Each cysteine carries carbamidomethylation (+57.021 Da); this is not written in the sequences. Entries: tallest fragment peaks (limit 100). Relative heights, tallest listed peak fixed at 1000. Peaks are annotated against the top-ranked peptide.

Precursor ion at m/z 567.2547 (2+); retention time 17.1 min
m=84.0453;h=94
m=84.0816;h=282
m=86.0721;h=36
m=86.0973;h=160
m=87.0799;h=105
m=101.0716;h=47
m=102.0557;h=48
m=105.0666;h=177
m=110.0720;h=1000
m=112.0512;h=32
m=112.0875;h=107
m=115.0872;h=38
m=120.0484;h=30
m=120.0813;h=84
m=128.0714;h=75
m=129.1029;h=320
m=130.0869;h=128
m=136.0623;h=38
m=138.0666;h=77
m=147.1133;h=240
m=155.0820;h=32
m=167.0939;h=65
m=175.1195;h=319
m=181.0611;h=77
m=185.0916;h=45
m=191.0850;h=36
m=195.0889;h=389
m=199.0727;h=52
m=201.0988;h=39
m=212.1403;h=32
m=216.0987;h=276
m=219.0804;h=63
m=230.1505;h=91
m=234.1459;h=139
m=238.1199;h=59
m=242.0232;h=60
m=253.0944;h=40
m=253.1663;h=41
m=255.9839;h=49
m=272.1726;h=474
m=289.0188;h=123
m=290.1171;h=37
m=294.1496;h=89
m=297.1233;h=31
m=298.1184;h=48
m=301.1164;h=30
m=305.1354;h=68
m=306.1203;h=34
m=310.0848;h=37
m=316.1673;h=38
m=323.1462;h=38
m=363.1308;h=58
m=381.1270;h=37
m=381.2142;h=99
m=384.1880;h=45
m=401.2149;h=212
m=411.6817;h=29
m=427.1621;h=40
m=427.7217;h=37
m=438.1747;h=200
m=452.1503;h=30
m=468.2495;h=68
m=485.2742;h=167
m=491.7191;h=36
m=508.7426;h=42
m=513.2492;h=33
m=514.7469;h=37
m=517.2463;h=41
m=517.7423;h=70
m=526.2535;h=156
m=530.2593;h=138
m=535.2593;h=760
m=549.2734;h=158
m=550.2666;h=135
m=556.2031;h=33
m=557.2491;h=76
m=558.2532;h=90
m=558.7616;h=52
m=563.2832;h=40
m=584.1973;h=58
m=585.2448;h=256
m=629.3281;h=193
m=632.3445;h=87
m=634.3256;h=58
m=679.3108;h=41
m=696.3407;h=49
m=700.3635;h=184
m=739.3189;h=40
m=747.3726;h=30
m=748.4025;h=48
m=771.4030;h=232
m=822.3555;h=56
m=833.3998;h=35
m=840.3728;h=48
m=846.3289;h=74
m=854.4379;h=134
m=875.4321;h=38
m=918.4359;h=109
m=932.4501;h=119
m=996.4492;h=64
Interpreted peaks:
- 147.1133: y1 +K
- 294.1496: y2 +M[Oxidation]
- 549.2734: y5 +PGT
- 696.3407: y6 +F
- 996.4492: y9 +GQD
- 195.0889: b2 +HG
- 323.1462: b3 +Q
- 438.1747: b4 +D
- 585.2448: b5 +F
- 739.3189: b7 +PG
- 840.3728: b8 +T
- 129.1029: y1-H2O
- 130.0869: y1-NH3
- 230.1505: y2-CH4SO
- 485.2742: y5-CH4SO
- 632.3445: y6-CH4SO
- 679.3108: y6-NH3
- 747.3726: y7-CH4SO
- 875.4321: y8-CH4SO
- 932.4501: y9-CH4SO
- 305.1354: b3-H2O
- 306.1203: b3-NH3
- 822.3555: b8-H2O
- 411.6817: b8-H2O²⁺
- 167.0939: a2
- 557.2491: a5
- 535.2593: prec-CH4SO²⁺
- 558.2532: prec-H2O²⁺
- 301.1164: internal GQD
- 84.0453: imm Q-NH3
- 84.0816: imm K-NH3
- 101.0716: imm Q
- 110.0720: imm H
- 120.0813: imm F
Match: HGQDFPGTM[Oxidation]K, probability 0.99
PTMs: oxidation on M9
Chemical formula: C48H72N14O16S
Intensity explained: 49%
From protein: Proto-oncogene vav (VAV1, P15498)
Position in protein: 567-576
Taxon: Homo sapiens
Observed mass: 1132.495 Da
Residues the ladder does not order: P6-G7

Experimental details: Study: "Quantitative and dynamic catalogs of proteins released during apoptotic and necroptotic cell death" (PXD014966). In terms of species, the sample is from Homo sapiens. Recorded for this sample: time: 7 h; method: label-free. enzyme=trypsin. Dissociation method: HCD.